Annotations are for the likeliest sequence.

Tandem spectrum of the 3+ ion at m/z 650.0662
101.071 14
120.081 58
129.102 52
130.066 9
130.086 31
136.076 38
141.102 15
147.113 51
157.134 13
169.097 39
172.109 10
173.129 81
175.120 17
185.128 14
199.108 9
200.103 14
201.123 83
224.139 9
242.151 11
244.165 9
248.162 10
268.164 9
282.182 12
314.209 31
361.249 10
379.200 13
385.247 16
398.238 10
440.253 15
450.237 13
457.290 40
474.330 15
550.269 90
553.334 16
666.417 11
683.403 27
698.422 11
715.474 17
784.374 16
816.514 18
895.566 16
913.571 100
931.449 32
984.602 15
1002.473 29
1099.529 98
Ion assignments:
147.11: y1 +K
248.16: y2 +T
361.25: y3 +L
474.33: y4 +L
715.47: y6 +LQ
816.51: y7 +T
913.57: y8 +P
457.29: y8(2+)
984.60: y9 +A
201.12: b2 +SL
314.21: b3 +L
385.25: b4 +A
683.40: b7 +LQG
129.10: y1-H2O
130.09: y1-NH3
895.57: y8-H2O
173.13: a2
141.10: int AP-CO
157.13: int LA-CO
169.10: int AP
185.13: int LA
199.11: int PT
242.15: int LQ
268.16: int GPL
282.18: int PLA
440.25: int PTLQ
553.33: int PTLQL
666.42: int PTLQLL
101.07: imm(Q)
First choice: SLLALQGPLAAPTLQLLTK
Estimated probability: 99%
Next best: none
PTMs: none
Molecular formula: C90H158N22O25
Error: -0.0 ppm
Intensity explained: 62%
Bond coverage: 12 of 18
Observed mass: 1947.177 Da
Residues whose order the peaks leave open: S1-L2, L5-G7, P8-A10, L14-Q15

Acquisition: The peptides come from proteins digested with trypsin. MS/MS acquired on Q Exactive.